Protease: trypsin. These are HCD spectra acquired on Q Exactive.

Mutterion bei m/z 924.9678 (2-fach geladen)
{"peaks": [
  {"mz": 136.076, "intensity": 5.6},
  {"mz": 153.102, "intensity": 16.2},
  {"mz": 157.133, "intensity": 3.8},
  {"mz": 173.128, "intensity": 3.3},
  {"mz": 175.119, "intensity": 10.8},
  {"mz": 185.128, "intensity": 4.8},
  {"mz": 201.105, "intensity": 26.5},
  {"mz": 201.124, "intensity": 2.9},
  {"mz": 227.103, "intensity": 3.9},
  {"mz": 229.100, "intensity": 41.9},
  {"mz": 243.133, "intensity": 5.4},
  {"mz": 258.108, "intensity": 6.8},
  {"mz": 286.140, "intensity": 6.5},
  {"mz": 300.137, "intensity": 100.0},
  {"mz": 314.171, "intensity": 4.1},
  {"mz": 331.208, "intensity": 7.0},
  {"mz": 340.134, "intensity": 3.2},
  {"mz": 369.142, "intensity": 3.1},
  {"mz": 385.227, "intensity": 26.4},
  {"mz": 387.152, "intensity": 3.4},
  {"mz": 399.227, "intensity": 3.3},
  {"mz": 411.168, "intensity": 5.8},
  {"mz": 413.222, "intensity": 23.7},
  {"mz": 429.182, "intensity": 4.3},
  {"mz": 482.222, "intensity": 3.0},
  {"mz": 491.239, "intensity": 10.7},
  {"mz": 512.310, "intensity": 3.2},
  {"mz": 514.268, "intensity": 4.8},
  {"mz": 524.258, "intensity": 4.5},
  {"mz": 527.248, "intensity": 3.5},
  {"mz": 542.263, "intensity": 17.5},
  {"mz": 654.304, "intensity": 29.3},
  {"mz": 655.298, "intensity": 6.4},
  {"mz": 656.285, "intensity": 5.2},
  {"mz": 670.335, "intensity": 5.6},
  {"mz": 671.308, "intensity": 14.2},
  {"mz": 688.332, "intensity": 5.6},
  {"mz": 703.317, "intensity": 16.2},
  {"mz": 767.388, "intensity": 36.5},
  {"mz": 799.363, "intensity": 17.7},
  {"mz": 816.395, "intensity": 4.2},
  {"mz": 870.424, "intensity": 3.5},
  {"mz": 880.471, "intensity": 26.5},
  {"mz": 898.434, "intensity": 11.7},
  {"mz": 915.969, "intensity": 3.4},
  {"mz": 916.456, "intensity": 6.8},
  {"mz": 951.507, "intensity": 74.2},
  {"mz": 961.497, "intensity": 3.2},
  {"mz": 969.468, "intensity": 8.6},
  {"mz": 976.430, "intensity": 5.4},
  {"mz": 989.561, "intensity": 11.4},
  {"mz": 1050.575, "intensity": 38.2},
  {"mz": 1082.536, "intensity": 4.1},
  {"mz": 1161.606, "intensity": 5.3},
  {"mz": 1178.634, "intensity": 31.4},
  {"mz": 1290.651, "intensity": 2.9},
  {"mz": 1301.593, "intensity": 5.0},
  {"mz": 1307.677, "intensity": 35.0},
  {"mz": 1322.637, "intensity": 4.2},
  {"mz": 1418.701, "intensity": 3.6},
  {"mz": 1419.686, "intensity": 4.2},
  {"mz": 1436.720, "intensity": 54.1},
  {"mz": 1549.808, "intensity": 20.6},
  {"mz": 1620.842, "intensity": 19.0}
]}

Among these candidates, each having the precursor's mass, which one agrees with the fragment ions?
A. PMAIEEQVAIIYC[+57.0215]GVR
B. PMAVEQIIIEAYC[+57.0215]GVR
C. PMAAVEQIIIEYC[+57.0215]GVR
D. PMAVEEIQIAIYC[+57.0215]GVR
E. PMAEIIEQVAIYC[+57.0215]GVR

A, sequence PMAIEEQVAIIYC[+57.0215]GVR.

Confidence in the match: 99%
Identified fragments: 136.076 imm(Y) | 157.133 int AI-28 | 175.119 y(1) | 185.128 int AI | 201.105 a(2) | 229.100 b(2) | 243.133 int IE | 258.108 int EQ | 300.137 b(3) | 314.171 int AIE | 331.208 y(3) | 369.142 int EEQ-18 | 385.227 a(4) | 387.152 int EEQ | 413.222 b(4) | 491.239 y(4) | 514.268 a(5) | 524.258 b(5)-18 | 542.263 b(5) | 654.304 y(5) | 671.308 b(6) | 767.388 y(6) | 799.363 b(7) | 880.471 y(7) | 898.434 b(8) | 915.969 p-18^2+ | 916.456 p-17^2+ | 951.507 y(8) | 969.468 b(9) | 1050.575 y(9) | 1161.606 y(10)-17 | 1178.634 y(10) | 1290.651 y(11)-17 | 1307.677 y(11) | 1418.701 y(12)-18 | 1419.686 y(12)-17 | 1436.720 y(12) | 1549.808 y(13) | 1620.842 y(14)